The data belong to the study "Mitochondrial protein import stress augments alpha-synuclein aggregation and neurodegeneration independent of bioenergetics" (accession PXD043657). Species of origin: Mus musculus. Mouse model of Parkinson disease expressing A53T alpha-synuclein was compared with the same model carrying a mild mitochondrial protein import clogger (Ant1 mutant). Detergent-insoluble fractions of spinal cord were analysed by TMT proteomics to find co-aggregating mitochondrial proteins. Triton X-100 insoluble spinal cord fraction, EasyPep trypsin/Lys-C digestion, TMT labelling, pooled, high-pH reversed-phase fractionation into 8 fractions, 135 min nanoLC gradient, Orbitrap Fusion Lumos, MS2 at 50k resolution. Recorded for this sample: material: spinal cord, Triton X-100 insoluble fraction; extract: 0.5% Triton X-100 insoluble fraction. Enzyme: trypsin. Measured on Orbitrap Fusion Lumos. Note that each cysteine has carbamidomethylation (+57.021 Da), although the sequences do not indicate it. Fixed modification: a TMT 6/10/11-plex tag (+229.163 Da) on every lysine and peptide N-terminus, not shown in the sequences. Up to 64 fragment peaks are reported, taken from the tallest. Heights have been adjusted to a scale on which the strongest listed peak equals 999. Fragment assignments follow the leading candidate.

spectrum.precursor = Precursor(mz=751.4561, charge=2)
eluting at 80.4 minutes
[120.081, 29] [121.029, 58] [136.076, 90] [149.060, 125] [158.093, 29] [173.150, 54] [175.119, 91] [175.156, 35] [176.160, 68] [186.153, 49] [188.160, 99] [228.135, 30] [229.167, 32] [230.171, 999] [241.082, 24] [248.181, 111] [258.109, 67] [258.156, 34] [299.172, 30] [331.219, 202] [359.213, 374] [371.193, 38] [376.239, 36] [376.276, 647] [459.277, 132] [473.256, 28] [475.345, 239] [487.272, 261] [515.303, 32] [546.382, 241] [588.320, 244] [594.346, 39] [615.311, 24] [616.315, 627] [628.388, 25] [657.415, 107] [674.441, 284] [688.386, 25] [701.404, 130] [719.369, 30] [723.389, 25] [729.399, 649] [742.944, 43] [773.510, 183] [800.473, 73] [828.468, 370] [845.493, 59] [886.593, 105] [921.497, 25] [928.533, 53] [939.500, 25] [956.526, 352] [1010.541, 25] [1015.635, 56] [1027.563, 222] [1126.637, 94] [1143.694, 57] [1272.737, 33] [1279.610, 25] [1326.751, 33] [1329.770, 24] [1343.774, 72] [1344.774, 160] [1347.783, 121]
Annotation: 230.171 (cleaved tag), 729.399 (b4+), 376.276 (y1+), 616.315 (b3+), 359.213 (b1+), 828.468 (b5+), 956.526 (b6+), 674.441 (y4+), 487.272 (b2+), 588.320 (a3+), 546.382 (y3+), 475.345 (y2+), 1027.563 (b7+), 331.219 (a1+), 773.510 (y5+), 459.277 (a2+), 701.404 (a4+), 657.415 (y4-NH3+), 886.593 (y6+), 1126.637 (b8+), 800.473 (a5+), 258.109 (int QE), 1143.694 (y8+), 1015.635 (y7+), 928.533 (a6+), 742.944 (precursor-NH3++), 371.193 (int QEL), 299.172 (int VQA), 228.135 (int VQ), 1010.541 (b7-NH3+), 939.500 (b6-NH3+)
Top candidate: EQELVQAVK
Confidence in the match: near certain
Other contenders: none in contention
Calculated mass: 1500.8917 Da | Precursor mass error: +3.9 ppm | Share of listed intensity explained: 80% | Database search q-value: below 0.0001 | Protein match: Caskin-1 (Caskin1, Q6P9K8) | Location: 4-12 | Order not shown by the fragments: none